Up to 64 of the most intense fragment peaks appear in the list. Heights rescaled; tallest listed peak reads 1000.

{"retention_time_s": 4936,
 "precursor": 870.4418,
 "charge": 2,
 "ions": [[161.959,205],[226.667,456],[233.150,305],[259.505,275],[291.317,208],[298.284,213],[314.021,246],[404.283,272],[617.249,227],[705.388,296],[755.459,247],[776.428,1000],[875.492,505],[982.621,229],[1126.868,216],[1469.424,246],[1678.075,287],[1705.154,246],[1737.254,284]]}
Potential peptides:
1. (+304.21)-VWDAVSGDELMTL, 90%
PTMs: a TMTpro tag on the N-terminus
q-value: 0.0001
Protein: Serine-threonine kinase receptor-associated protein (STRAP, Q9Y3F4)
Protein positions: 85-97
Species: Homo sapiens
Peptide ends: one end was not made by the enzyme
Residues whose order the peaks leave open: W2-D3, S6-M11, T12-L13
Identified fragments:
- b_4, 776.43
- b_5, 875.49
- y_2, 233.15
- b_3, 705.39
- b_1, 404.28

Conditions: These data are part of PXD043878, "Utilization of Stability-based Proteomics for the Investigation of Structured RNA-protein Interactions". Species of origin: Homo sapiens. The sample: strain: LNCaP; material: nuclear lysate. Cleaved with trypsin. Fragmentation was carried out by HCD, with Orbitrap Exploris 480 as the instrument.